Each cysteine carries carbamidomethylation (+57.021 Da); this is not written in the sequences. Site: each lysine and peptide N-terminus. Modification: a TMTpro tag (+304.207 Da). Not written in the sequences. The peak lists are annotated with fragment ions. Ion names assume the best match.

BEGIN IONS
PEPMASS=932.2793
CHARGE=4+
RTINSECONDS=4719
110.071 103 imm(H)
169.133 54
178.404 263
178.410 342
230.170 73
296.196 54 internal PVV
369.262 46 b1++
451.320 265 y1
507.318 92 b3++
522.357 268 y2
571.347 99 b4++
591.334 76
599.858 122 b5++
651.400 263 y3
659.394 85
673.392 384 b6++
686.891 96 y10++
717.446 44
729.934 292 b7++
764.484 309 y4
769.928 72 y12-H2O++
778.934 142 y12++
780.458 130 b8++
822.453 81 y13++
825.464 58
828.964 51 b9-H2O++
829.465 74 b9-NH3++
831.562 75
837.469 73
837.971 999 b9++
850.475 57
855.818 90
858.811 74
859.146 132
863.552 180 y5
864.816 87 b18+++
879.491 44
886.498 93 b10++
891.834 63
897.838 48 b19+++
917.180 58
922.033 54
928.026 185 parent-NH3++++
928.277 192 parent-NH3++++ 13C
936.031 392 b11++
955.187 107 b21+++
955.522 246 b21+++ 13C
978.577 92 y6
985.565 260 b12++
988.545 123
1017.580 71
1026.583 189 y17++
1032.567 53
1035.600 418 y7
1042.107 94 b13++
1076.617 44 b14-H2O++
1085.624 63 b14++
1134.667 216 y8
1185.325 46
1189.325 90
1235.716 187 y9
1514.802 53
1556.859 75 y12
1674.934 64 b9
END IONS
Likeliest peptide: KFEQGFITDPVVLSPSHTVGDVLEAK
Certainty: confident, 99%
Modifications: only the fixed ones | Formula: C152[13C]21H276N34[15N]6O49 | Stretches of unproven order: F2-E3, P15-S16

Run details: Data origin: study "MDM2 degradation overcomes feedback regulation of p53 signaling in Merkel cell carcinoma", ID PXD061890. Derived from Homo sapiens. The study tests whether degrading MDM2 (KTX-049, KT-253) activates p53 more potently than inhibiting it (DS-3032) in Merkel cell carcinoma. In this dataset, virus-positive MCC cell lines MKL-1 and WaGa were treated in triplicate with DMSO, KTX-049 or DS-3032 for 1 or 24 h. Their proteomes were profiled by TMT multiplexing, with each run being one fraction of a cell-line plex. Digestion protease: trypsin. The instrument was Orbitrap Fusion Lumos, and the fragmentation method was HCD.